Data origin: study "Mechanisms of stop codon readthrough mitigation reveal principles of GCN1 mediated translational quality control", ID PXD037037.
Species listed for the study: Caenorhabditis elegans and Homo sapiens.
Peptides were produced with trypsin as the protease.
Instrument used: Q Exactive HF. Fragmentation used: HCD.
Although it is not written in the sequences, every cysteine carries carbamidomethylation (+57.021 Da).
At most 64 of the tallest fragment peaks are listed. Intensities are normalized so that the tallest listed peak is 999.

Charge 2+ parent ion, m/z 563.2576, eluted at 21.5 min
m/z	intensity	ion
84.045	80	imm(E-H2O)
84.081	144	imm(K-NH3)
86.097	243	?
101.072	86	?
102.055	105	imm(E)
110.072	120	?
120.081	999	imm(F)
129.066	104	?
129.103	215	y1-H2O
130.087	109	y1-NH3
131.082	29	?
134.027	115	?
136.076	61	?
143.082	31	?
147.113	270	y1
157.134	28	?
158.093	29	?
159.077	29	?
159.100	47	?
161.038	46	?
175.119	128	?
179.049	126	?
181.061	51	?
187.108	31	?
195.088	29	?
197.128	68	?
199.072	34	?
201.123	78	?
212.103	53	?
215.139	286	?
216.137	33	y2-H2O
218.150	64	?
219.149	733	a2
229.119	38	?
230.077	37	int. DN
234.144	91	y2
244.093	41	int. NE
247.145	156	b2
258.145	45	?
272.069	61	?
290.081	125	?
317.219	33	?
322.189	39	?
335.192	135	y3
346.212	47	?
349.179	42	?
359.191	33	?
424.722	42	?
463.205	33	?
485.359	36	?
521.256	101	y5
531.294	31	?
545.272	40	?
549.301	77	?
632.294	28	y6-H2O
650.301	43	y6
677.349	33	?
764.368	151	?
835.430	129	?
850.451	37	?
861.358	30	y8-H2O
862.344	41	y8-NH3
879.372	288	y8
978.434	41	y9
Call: FVDNEGETSK (near certain, 99%)
PTMs: none
Chemical formula: C47H72N12O20
Calculated monoisotopic mass: 1124.4986 Da
Error: +1.8 ppm
Share of listed intensity explained: 55%
Taxon: Caenorhabditis elegans
Measured neutral mass: 1124.501 Da